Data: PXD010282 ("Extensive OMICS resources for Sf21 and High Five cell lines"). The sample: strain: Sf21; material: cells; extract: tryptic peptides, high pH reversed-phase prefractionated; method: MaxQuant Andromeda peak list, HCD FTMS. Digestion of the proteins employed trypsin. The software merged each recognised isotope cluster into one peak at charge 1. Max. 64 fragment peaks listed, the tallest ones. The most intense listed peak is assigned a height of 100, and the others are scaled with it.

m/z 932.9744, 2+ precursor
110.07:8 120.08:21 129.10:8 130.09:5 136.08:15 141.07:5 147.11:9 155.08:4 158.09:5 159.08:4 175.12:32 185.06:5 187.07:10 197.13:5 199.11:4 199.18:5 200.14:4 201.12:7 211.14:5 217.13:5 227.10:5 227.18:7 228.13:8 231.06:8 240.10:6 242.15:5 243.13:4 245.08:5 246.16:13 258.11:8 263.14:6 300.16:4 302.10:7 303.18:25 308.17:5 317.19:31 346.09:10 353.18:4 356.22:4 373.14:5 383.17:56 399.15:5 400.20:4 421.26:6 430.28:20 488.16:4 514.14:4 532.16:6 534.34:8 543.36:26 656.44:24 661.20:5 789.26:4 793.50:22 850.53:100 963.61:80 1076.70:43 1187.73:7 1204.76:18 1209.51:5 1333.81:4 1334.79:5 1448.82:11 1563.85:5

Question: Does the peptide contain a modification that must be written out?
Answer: Modified: yes (deamidation on N4).

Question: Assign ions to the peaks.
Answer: 175.12 = y1 | 246.16 = y2 | 317.19 = y3 | 430.28 = y4 | 543.36 = y5 | 656.44 = y6 | 793.50 = y7 | 850.53 = y8 | 963.61 = y9 | 1076.70 = y10 | 1204.76 = y11 | 1448.82 = y13 | 1563.85 = y14 | 187.07 = b2 | 302.10 = b3 | 532.16 = b5 | 661.20 = b6 | 789.26 = b7 | 1209.51 = b11 | 158.09 = y1-NH3 | 1187.73 = y11-NH3 | 514.14 = b5-H2O | 159.08 = a2 | 199.18 = LL-CO internal | 227.18 = LL internal | 231.06 = DD internal | 240.10 = EQ-H2O internal | 242.15 = QL internal | 245.08 = DE internal | 258.11 = EQ internal | 308.17 = LGH internal | 346.09 = DDN[Deamidated] internal | 373.14 = DEQ internal | 421.26 = LLGH internal | 488.16 = N[Deamidated]DEQ internal | 110.07 = Imm-H

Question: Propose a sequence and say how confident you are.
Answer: ADDN[Deamidated]DEQLLGHLLIAAR - almost certain, 99%

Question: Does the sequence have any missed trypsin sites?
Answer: Zero missed sites.